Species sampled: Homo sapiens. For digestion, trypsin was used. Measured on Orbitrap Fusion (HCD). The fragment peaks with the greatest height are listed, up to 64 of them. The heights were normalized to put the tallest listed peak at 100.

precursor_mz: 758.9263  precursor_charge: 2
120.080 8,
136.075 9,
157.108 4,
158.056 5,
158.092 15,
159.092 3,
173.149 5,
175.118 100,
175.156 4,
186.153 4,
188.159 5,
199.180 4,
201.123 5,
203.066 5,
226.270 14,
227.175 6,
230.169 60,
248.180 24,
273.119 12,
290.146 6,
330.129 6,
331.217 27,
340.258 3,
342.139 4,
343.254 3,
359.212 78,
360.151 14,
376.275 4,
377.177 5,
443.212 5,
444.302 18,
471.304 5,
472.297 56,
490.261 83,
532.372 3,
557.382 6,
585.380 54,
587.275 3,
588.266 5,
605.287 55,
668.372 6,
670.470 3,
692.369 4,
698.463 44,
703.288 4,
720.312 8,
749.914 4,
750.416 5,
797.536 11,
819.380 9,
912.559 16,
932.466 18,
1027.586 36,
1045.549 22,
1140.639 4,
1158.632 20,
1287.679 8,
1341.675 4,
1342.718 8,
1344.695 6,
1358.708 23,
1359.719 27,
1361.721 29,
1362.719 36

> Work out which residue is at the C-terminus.
R = arginine.

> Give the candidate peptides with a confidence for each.
(+229.16)-EIILVDDLSDR
Estimated probability: 0.99
Other candidates: none in contention

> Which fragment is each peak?
157.108 is y1-H2O, 158.092 is y1-NH3, 175.118 is y1, 199.180 is internal II-CO, 201.123 is internal LS, 203.066 is internal SD, 227.175 is internal II, 230.169 is intact tag, 273.119 is y2-NH3, 290.146 is y2, 330.129 is internal VDD, 331.217 is a1, 340.258 is internal IIL, 359.212 is b1, 360.151 is y3-NH3, 377.177 is y3, 443.212 is internal LVDD, 444.302 is a2, 472.297 is b2, 490.261 is y4, 557.382 is a3, 585.380 is b3, 587.275 is y5-H2O, 588.266 is y5-NH3, 605.287 is y5, 670.470 is a4, 698.463 is b4, 703.288 is y6-NH3, 720.312 is y6, 749.914 is precursor-H2O^2+, 750.416 is precursor-NH3^2+, 797.536 is b5, 819.380 is y7, 912.559 is b6, 932.466 is y8, 1027.586 is b7, 1045.549 is y9, 1158.632 is y10, 1342.718 is b10

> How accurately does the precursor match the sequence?
Error in ppm: +2.2 (calculated m/z 758.9246).

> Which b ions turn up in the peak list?
b1, b2, b3, b4, b5, b6, b7 and b10.

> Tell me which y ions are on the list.
y1, y2, y3, y4, y5, y6, y7, y8, y9 and y10.

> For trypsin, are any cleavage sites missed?
None were missed.